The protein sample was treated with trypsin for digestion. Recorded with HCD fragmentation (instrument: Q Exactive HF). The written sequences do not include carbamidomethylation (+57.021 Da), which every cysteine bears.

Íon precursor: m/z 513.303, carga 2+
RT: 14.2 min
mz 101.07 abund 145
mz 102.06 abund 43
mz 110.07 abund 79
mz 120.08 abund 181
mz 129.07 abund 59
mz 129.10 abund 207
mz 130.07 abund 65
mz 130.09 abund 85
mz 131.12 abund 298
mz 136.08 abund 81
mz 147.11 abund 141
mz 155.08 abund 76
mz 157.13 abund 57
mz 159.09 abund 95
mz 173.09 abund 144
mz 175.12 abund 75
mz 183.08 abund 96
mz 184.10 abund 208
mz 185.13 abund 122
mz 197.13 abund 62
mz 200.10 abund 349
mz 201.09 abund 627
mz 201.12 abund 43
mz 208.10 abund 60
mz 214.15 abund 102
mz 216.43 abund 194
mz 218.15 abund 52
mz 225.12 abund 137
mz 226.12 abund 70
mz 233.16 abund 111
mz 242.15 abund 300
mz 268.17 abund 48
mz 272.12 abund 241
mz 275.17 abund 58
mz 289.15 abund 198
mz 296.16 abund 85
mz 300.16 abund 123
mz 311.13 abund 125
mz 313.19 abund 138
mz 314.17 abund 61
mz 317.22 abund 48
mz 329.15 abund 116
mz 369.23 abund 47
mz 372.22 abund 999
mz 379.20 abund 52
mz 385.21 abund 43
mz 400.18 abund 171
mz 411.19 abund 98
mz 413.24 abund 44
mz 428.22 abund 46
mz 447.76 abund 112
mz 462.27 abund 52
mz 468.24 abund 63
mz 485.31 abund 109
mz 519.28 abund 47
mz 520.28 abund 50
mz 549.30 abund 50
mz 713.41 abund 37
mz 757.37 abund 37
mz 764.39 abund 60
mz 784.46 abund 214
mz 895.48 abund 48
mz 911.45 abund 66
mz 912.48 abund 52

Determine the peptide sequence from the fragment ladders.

Neutral mass 1024.591 Da (precursor m/z 513.303, 2+).

y ladder, starting at 19.018 for water plus a proton, read from the C-terminus:
y1 147.11: +128.09 = K
y2 218.15: +71.04 = A
y3 275.17: +57.02 = G
y4 372.22: +97.05 = P
y5 485.31: +113.09 = L/I
y(n) 713.41: +228.10 = a gap that may be D + L/I, or E + V, or M + P, or N + N (this step gives no order)
y(n) 784.46: +71.05 = A
Delta (MH+ - last y): 241.14 = a gap that may be L/I + Q (this step gives no order)

From the N-terminus, the b series, with one proton (1.007) as its origin:
b2 242.15: +241.14 = a gap that may be L/I + Q (this step gives no order)
b3 313.19: +71.04 = A

What the steps support is [241.14]A[228.10]LPGAK; they leave the rest open. Leu and Ile weigh the same, so both are written L.

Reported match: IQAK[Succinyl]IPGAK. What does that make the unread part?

IQ weighs 241.143, for the gap of 241.14.
K[Succinyl] weighs 228.111, for the gap of 228.10.
The whole peptide comes to 1024.592 Da, against 1024.591 measured.

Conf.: secure
Matched peaks: 101.07 is imm(Q); 129.10 is y1-H2O; 130.09 is y1-NH3; 147.11 is y1; 201.12 is y2-NH3; 214.15 is a2; 218.15 is y2; 225.12 is b2-NH3; 226.12 is internal-PGA; 242.15 is b2; 268.17 is internal-IPG; 275.17 is y3; 296.16 is b3-NH3; 313.19 is b3; 372.22 is y4; 413.24 is internal-AK[Succinyl]I; 428.22 is internal-QAK[Succinyl]; 485.31 is y5; 713.41 is y6; 784.46 is y7; 895.48 is y8-NH3